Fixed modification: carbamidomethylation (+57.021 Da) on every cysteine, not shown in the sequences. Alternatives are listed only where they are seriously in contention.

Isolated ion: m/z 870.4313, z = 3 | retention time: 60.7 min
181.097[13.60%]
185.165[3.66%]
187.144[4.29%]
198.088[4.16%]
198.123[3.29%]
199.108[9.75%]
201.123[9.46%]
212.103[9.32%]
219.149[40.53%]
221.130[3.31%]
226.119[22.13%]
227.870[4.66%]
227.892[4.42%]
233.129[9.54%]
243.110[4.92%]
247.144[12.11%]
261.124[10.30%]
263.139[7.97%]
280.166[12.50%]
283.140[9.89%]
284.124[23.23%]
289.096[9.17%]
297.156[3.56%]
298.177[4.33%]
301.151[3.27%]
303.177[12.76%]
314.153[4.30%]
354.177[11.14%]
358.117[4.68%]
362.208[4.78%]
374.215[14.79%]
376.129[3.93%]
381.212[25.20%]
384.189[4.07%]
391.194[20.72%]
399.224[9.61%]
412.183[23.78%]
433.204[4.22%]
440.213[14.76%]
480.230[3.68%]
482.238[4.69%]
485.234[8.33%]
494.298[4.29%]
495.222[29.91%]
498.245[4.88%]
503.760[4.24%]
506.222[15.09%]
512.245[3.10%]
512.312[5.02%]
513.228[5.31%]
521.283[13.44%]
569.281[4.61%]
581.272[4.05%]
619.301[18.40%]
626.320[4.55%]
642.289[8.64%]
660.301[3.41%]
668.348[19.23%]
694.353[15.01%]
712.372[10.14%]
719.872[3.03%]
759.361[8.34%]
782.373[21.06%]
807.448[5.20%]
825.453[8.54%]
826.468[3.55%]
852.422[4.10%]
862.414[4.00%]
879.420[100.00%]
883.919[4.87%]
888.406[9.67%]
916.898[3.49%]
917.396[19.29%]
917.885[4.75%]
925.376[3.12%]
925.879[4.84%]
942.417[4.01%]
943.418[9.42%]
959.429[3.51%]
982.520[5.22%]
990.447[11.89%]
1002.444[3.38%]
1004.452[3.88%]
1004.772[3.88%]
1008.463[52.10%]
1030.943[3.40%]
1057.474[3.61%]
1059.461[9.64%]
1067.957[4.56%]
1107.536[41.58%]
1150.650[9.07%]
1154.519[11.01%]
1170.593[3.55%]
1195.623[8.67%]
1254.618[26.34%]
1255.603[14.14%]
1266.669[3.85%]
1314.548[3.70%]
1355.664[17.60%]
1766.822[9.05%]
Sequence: ISMPTVTIPADQTFVEPYIDTDR 99%
Mods: none; Precursor error: -0.4 ppm; Share of listed intensity explained: 44%; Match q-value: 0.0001; From protein: Uncharacterized protein (MXAN_1372, Q1DCJ4); Taxon: Myxococcus xanthus; Neutral mass: 2608.272 Da
Ion assignments:
879.420	y7+
1008.463	y8+
1107.536	y9+
1254.618	b12+
412.183	int(PADQ)
284.124	int(PAD)
782.373	y6+
391.194	y3+
619.301	y5+
1355.664	b13+
506.222	y4+
440.213	y7++
280.166	int(PTV-H2O)
990.447	y8-H2O+
712.372	b7-H2O+
399.224	int(PTVT)
201.123	b2+
1766.822	y15+
825.453	b8-H2O+
513.228	int(PADQT)
883.919	y15++
298.177	int(PTV)
314.153	b3-H2O+
660.301	int(PADQTF)
301.151	y5-H2O++
512.245	b5-H2O+

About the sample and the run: Derived from Myxococcus xanthus DK 1622. Conditions of this sample: strain: DK1622 derivative. Digestion protease: trypsin. Note that the instrument was Q Exactive.